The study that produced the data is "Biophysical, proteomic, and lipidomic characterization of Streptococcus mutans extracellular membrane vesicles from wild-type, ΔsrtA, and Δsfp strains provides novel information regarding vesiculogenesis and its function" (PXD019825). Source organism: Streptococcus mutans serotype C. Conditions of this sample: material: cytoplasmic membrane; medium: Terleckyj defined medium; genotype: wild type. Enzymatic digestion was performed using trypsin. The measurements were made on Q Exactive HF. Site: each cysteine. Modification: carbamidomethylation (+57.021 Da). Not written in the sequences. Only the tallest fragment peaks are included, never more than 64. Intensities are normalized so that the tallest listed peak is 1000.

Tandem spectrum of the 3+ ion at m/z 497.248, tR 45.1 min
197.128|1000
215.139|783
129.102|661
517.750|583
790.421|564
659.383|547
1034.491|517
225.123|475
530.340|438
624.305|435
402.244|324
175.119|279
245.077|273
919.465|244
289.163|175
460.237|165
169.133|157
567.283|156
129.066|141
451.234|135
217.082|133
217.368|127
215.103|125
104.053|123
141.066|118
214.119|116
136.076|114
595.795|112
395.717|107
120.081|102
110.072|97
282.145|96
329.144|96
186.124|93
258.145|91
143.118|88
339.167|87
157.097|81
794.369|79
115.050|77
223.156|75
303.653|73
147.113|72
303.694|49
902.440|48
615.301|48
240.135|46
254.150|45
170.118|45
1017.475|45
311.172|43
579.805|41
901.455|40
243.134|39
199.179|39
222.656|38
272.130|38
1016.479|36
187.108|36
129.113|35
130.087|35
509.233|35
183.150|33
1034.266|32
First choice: ELGGVDEMEKINR [0.99]
PTMs: none
Formula: C61H104N18O23S
Theoretical neutral mass: 1488.7242 Da
Explained intensity: 75%
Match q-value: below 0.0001
From protein: Phosphoserine aminotransferase (serC, Q8DSV3)
Position in protein: 258-270
Fragment assignments: y1 at 175.119, y2 at 289.163, y3 at 402.244, y4 at 530.340, y5 at 659.383, y6 at 790.421, y6^2 at 395.717, y7 at 919.465, y7^2 at 460.237, y8 at 1034.491, y8^2 at 517.750, y9^2 at 567.283, y10^2 at 595.795, y11^2 at 624.305, b2 at 243.134, y7-H2O at 901.455, y7-NH3 at 902.440, y7-H2O^2 at 451.234, y8-H2O at 1016.479, y8-NH3 at 1017.475, y8-NH3^2 at 509.233, y11-H2O^2 at 615.301, b2-H2O at 225.123, b3-H2O at 282.145, b4-H2O at 339.167, a2 at 215.139, GG internal at 115.050, GV-CO internal at 129.102, GV internal at 157.097, VD-CO internal at 187.108, GGV internal at 214.119, VD internal at 215.103, DE-CO internal at 217.082, EK-H2O internal at 240.135, DE internal at 245.077, EK internal at 258.145, GGVD internal at 329.144, imm(M) at 104.053, imm(R) at 129.113